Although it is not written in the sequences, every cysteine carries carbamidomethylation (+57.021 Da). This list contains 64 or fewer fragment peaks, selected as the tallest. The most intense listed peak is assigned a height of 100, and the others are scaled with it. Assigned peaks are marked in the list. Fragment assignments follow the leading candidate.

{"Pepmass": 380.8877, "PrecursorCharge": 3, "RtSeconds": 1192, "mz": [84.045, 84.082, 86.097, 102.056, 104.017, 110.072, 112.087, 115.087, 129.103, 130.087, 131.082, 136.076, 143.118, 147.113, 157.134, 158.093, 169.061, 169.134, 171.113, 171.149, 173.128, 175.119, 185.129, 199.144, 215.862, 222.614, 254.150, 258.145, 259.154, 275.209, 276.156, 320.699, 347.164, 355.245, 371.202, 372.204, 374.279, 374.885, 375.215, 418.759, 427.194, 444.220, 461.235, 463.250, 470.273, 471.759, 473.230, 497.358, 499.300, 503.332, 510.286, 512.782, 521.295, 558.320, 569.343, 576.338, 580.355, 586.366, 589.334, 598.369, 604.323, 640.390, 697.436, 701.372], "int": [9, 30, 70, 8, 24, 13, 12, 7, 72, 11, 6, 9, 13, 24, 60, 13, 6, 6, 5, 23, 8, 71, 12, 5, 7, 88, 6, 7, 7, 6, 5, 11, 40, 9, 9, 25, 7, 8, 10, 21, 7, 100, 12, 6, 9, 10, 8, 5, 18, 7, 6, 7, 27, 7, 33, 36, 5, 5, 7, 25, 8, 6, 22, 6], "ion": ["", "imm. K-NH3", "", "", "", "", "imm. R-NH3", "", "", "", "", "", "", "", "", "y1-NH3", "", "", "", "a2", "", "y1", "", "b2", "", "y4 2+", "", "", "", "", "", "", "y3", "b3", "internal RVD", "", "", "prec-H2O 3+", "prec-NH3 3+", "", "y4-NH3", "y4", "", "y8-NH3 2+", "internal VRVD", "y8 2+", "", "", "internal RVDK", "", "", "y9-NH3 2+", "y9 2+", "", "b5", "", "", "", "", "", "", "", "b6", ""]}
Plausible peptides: {"VVRVDKPGDR": 0.99}
Elemental formula: C48H85N17O15
Calculated mass: 1139.6411 Da
Precursor mass error: +0.1 ppm
From protein: peptidylprolyl isomerase (Esi_0176_0065, D8LGT5)
Organism: Ectocarpus siliculosus
Observed mass: 1139.641 Da

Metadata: Material from Ectocarpus siliculosus was analysed. Digestion enzyme: trypsin. Instrument: Q Exactive HF-X, HCD.